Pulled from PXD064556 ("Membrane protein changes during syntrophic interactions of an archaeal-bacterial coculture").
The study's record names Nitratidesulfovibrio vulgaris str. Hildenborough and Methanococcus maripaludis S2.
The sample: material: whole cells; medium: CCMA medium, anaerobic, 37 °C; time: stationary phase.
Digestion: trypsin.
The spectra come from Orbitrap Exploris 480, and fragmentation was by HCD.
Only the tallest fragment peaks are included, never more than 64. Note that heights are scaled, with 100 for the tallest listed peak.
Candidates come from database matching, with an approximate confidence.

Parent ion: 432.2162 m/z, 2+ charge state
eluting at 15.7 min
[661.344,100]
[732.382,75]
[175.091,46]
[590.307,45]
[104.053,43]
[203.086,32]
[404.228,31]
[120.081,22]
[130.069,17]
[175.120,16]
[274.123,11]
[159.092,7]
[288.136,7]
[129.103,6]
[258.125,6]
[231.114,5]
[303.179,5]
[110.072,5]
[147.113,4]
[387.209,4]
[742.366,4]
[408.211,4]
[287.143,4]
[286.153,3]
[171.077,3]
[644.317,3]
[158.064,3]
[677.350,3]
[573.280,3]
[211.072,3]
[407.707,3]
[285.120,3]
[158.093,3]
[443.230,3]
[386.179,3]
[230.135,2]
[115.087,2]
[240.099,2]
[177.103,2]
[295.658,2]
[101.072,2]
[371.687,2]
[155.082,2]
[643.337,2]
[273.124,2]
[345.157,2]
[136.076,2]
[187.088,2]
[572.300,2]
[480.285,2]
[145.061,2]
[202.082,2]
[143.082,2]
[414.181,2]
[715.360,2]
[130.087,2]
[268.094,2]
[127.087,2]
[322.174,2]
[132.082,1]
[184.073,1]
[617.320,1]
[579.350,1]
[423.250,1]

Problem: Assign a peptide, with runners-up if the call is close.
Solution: MAAWTQR - 99%

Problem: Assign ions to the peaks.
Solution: y5 = 661.344, y6 = 732.382, a2 = 175.091, y4 = 590.307, Imm-M = 104.053, b2 = 203.086, y3 = 404.228, y1 = 175.120, b3 = 274.123, Imm-W = 159.092, int. WT = 288.136, int. AW = 258.125, y2 = 303.179, y4-NH3++ = 287.143, y2-NH3 = 286.153, y5-NH3 = 644.317, y4-NH3 = 573.280, y1-NH3 = 158.093, int. AA-CO = 115.087, y4++ = 295.658, Imm-Q = 101.072, y5-H2O = 643.337, y4-H2O = 572.300, int. AA = 143.082, y6-NH3 = 715.360, y5-H2O++ = 322.174

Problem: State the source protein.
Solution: Aminotransferase (DVU_0392, Q72F23, Nitratidesulfovibrio vulgaris), residues 384 to 390.

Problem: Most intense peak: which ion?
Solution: The signal at m/z 661.344 corresponds to y5, namely the last 5 residues (AWTQR), charge 1+.